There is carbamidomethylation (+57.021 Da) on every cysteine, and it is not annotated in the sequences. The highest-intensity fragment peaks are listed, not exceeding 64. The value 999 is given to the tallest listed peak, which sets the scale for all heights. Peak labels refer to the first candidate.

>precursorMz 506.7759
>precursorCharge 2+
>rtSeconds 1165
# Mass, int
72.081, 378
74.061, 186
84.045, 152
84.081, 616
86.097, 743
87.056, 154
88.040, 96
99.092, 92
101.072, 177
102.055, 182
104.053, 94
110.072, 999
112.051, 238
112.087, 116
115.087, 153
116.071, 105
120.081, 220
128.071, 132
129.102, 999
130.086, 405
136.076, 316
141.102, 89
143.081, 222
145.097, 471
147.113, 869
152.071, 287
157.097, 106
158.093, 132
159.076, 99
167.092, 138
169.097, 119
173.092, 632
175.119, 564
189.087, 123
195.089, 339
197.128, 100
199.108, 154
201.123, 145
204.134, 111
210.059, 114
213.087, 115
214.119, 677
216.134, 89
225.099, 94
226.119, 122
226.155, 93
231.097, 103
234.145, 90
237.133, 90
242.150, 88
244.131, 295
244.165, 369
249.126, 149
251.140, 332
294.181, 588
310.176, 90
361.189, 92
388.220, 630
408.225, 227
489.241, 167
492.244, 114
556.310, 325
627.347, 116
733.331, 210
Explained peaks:
a1: 74.06
immonium K-NH3: 84.08
y1-H2O: 129.10
y1-NH3: 130.09
a2: 145.10
y1: 147.11
b2: 173.09
int. AAA: 214.12
a3: 216.13
b3-H2O: 226.12
y2: 234.15
b3: 244.13
y4: 388.22
y6: 556.31
y7: 627.35
Proposed peptide: TAAAAAPAPGSK
Reliability: secure
Formula: C43H73N13O15
Explained intensity: 39%
Cleavages seen: 7 of 11
Source protein: Nucleolar protein 16 (CELE_F49E2.5, A0A4V0IKJ7)
Position in protein: 943-954
Protein's organism: Caenorhabditis elegans
Precursor neutral mass: 1011.537 Da
Specificity: one end was not made by the enzyme

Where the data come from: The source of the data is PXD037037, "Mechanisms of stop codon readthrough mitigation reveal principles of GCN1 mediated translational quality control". Organisms in this study: Caenorhabditis elegans and Homo sapiens. The proteins were cleaved with trypsin. Instrument and fragmentation method: Q Exactive HF, HCD.